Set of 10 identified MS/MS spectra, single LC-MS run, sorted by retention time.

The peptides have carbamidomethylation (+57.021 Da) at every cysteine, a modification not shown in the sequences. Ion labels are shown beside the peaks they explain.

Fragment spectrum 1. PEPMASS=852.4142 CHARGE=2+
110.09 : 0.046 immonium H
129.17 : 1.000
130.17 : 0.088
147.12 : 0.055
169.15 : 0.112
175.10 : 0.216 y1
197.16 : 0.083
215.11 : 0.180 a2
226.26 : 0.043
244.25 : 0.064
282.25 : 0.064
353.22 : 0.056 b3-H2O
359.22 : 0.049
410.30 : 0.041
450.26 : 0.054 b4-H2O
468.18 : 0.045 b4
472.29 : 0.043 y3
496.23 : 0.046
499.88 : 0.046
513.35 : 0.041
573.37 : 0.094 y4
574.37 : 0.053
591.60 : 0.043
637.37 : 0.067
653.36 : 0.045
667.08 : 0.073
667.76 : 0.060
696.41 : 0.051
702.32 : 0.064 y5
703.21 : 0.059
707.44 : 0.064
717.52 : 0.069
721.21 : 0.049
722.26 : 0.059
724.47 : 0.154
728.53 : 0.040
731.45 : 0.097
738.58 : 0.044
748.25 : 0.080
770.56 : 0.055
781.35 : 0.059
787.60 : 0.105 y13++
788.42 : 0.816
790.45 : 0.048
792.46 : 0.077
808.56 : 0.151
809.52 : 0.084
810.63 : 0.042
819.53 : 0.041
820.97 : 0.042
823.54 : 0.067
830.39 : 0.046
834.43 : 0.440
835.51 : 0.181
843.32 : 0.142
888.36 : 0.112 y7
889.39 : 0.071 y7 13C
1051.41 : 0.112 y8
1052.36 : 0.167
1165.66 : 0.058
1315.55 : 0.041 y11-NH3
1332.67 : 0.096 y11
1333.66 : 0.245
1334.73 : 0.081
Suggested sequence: EIKPALYGEETHCR at M+1
Assignment confidence: 99%

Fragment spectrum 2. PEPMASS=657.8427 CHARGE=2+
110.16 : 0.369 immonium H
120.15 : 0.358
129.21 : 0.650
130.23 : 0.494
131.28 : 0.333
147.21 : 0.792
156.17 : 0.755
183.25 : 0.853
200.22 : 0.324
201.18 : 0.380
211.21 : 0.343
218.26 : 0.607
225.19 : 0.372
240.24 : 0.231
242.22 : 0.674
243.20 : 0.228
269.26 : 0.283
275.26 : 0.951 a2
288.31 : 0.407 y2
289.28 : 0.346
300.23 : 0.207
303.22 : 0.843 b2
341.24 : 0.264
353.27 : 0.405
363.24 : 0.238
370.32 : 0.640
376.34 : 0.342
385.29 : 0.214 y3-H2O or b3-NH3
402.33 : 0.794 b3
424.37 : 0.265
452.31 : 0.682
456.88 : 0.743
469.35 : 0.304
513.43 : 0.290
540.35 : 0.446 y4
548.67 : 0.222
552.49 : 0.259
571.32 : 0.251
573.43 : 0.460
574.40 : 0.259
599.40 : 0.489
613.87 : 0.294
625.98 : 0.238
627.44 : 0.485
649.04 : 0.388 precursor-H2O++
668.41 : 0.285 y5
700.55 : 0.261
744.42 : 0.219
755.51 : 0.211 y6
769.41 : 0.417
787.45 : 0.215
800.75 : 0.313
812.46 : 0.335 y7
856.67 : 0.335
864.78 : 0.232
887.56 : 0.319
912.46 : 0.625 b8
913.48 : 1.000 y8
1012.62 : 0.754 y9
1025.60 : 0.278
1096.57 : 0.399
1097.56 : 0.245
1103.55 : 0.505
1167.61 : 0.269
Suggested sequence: [Delta:H(2)C(2)]-IYVTGSQHDIR
Assignment confidence: 85%

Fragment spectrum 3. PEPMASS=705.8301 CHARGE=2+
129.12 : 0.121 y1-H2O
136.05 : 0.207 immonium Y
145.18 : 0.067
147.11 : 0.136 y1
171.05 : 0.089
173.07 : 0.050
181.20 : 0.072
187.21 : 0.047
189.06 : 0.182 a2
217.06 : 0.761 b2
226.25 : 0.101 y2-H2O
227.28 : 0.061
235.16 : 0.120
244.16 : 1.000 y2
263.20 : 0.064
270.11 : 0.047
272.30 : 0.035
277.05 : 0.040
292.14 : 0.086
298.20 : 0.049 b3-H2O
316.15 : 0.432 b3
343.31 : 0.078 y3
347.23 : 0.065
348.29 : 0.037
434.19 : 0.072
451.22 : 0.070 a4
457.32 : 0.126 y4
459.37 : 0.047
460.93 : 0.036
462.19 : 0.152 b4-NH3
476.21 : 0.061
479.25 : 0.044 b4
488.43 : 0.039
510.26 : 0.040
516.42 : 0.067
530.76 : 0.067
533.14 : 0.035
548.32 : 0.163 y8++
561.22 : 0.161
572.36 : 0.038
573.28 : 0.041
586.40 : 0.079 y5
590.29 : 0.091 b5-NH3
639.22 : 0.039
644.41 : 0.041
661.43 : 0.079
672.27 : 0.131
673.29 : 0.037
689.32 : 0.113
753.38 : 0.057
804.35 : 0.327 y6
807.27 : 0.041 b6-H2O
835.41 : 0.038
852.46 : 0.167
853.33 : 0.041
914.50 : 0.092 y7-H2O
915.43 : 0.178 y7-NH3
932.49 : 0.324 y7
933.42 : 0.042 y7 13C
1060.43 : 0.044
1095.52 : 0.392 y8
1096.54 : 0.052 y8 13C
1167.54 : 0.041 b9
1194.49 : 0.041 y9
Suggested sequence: TDVYQW[Dioxidation]ENVPK
Assignment confidence: 90%

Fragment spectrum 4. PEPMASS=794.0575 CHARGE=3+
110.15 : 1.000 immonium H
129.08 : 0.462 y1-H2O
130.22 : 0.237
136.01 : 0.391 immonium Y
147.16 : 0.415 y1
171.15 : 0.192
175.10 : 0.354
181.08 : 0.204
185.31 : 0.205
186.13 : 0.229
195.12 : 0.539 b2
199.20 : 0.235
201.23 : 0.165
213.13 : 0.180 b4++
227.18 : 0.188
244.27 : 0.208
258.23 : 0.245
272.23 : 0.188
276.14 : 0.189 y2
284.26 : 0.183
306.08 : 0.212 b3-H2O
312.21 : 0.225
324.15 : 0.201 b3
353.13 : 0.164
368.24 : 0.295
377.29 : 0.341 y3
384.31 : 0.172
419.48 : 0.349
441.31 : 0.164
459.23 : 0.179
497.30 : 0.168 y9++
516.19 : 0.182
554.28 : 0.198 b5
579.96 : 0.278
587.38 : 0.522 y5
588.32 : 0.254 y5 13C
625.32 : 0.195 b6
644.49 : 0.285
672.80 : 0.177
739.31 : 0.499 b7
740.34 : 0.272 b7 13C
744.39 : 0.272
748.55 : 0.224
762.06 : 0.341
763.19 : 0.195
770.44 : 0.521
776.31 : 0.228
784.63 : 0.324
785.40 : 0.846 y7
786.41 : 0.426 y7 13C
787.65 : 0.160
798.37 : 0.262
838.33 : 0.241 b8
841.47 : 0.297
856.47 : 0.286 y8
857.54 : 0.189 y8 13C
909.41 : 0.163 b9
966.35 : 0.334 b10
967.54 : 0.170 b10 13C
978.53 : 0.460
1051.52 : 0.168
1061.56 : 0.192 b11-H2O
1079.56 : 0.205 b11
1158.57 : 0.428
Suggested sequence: HGETEANVAGLYSGHAPTPLTEK at M+1
Assignment confidence: 99%

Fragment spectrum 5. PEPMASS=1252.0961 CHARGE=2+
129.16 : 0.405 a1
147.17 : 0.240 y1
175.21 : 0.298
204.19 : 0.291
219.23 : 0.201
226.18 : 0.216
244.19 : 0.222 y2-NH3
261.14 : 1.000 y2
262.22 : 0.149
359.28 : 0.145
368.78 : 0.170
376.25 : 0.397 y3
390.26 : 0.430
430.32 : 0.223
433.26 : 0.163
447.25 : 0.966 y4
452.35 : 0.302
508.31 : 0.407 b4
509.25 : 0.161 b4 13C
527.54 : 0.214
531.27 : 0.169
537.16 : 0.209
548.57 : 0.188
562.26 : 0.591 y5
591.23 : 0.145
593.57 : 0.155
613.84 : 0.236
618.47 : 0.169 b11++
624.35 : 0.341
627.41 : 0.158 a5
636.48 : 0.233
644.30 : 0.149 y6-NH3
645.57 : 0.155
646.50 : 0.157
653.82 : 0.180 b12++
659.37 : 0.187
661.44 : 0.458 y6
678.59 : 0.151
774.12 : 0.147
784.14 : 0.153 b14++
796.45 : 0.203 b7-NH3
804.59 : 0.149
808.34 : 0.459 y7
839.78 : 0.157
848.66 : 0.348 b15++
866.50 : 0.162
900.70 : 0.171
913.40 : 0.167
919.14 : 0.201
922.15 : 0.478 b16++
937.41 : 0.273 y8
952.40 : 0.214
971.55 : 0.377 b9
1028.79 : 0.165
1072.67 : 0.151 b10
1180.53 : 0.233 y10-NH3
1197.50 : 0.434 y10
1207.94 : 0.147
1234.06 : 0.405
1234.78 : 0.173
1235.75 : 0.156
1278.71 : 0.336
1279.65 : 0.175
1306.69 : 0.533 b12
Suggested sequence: RTLHFGTSATYAPYEFVDADNK
Assignment confidence: 99%

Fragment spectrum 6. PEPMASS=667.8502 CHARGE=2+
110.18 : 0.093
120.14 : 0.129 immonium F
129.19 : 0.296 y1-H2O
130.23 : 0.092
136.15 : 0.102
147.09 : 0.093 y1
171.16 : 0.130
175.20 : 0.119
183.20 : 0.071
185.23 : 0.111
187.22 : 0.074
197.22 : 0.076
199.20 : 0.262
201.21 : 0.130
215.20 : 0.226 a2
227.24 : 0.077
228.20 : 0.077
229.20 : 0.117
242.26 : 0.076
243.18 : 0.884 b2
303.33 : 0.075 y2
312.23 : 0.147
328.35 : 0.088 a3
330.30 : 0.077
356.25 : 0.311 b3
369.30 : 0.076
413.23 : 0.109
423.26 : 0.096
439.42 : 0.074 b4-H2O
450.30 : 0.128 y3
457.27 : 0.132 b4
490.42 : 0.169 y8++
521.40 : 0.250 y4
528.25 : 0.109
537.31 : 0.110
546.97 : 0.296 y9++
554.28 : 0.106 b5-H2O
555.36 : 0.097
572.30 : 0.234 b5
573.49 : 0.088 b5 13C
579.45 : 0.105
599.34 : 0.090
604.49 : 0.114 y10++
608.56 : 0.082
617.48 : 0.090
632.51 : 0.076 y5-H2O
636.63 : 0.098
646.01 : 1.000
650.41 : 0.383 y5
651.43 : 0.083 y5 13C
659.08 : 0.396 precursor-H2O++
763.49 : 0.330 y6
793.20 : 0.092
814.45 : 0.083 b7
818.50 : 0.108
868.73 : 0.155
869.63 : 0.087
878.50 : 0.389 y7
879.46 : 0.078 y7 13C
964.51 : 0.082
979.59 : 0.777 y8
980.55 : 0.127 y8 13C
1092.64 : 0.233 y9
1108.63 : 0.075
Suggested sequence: [Delta:H(2)C(2)]-TDITDLEAFRK
Assignment confidence: 85%

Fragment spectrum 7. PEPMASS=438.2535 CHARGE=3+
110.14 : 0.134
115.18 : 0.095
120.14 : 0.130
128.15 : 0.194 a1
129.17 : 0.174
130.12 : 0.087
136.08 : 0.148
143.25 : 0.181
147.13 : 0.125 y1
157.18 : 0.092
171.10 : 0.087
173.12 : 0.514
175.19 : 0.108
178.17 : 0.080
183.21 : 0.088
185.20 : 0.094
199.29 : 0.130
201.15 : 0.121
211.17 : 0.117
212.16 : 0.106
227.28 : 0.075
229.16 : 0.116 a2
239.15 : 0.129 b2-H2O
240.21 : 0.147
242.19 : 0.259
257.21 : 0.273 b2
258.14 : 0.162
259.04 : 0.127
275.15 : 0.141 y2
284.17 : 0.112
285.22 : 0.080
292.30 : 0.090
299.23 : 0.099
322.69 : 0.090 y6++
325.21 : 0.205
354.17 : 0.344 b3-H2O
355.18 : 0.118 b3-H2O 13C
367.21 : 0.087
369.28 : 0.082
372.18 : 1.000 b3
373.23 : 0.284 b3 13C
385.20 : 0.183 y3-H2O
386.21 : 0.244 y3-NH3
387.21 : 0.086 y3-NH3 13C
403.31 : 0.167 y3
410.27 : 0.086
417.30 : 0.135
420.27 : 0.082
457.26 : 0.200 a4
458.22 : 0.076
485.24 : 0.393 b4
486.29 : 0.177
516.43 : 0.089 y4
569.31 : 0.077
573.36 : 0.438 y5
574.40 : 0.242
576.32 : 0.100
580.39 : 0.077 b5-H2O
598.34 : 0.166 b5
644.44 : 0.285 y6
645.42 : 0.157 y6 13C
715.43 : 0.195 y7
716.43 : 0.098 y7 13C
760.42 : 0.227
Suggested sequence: [Acetyl]-LTDILAAGLQQK
Assignment confidence: 85%

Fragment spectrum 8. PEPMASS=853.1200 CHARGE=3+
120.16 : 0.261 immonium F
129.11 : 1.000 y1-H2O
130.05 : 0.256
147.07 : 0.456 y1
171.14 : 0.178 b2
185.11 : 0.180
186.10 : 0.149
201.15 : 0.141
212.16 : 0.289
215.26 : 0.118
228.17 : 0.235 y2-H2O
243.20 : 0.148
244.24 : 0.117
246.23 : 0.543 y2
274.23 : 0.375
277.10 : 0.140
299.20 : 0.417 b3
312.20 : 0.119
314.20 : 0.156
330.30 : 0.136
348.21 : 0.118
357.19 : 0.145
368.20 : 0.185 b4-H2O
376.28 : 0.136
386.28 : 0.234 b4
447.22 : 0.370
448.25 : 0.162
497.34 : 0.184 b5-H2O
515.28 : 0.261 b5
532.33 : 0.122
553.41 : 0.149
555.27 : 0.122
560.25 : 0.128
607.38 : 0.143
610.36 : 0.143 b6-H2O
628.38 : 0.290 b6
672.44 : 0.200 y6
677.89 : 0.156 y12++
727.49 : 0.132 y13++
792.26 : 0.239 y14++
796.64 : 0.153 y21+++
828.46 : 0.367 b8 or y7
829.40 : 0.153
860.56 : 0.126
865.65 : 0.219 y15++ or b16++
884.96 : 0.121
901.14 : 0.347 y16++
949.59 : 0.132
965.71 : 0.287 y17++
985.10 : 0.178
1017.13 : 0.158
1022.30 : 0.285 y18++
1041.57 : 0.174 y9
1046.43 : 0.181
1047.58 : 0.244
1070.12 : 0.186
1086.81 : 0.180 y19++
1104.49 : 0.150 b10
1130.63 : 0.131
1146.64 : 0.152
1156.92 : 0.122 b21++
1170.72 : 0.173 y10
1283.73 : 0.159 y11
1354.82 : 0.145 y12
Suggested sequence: [Delta:H(2)C(2)]-SGKSELEAFEVALENVRPTVEVK
Assignment confidence: 85%

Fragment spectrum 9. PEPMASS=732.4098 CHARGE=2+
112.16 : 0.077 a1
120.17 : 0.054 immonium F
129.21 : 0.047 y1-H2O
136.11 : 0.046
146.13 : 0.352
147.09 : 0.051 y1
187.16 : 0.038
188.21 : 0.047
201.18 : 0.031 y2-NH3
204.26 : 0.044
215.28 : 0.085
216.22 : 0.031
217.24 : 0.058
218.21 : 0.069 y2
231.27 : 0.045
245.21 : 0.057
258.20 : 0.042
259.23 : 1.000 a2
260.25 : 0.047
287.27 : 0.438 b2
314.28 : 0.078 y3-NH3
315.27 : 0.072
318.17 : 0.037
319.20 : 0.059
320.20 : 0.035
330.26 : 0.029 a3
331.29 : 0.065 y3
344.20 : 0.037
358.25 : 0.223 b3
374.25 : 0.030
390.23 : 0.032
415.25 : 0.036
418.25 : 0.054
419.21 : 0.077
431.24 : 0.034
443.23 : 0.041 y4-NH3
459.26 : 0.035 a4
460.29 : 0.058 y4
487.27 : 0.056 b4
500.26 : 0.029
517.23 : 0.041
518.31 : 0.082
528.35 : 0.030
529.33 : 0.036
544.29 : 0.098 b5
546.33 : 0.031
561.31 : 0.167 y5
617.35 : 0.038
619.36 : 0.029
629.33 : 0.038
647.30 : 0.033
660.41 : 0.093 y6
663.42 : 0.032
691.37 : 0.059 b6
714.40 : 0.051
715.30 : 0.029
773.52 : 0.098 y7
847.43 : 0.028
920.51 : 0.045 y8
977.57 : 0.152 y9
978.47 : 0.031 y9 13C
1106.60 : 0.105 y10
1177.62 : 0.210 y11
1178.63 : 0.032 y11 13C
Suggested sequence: [Delta:H(2)C(2)]-LFAEGFLVTEIAK
Assignment confidence: 85%

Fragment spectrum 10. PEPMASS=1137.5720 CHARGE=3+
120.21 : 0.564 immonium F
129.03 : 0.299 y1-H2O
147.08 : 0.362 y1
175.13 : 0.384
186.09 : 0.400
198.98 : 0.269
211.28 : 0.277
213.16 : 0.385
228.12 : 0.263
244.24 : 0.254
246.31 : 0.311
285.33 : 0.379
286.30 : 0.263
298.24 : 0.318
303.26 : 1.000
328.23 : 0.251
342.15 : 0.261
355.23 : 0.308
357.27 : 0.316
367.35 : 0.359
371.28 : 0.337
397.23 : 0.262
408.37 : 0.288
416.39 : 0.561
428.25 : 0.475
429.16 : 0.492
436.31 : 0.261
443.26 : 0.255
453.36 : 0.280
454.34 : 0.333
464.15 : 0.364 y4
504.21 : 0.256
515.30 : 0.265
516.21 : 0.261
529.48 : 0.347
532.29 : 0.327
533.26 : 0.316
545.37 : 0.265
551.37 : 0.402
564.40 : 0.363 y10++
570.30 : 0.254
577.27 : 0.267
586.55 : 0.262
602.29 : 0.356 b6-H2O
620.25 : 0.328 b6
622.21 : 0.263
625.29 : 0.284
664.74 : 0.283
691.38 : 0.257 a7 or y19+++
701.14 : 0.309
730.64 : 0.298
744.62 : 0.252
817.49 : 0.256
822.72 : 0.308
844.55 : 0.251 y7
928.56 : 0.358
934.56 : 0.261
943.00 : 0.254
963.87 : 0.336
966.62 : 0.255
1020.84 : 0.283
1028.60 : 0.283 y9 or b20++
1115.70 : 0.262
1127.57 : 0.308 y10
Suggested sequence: FTQGVSVFGAEDTTLNSETALNVAINEHFGLK at M+1
Assignment confidence: 85%

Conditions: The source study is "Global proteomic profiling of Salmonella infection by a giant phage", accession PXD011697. The study asks whether mass spectrometry can characterise the proteome of the giant Salmonella phage SPN3US during liquid infection of Salmonella Typhimurium. Cultures were infected with phage or mock-infected with buffer and sampled at several time points after infection. Whole-cell proteins were separated by SDS-PAGE and each lane was cut into slices for LC-MS/MS. Sample conditions: organism: Salmonella enterica serovar Typhimurium; material: cells; medium: M9CA medium with glucose. The peptides result from digestion with trypsin. Recorded on Orbitrap Fusion Lumos. Fragments were measured at unit resolution, so match them within 0.5 m/z.